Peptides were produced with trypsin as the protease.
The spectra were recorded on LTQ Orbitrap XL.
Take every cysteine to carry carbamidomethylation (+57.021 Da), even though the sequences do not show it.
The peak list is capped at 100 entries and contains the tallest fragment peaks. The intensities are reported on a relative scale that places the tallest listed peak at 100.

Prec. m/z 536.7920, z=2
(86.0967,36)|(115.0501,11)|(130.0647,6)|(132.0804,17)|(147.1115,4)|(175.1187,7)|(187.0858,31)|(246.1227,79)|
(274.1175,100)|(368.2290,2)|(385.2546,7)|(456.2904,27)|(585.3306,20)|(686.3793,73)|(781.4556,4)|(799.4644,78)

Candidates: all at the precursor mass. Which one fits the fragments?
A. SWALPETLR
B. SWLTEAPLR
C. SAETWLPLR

Answer B: SWLTEAPLR. Matched b and y fragment ions: 3 for A, 7 for B and 2 for C.

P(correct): 99%
Ions assigned: immonium L/I (86.0967); y(1) (175.1187); a(2) (246.1227); b(2) (274.1175); y(3)-NH3 (368.2290); y(3) (385.2546); y(4) (456.2904); y(5) (585.3306); y(6) (686.3793); y(7)-H2O (781.4556); y(7) (799.4644)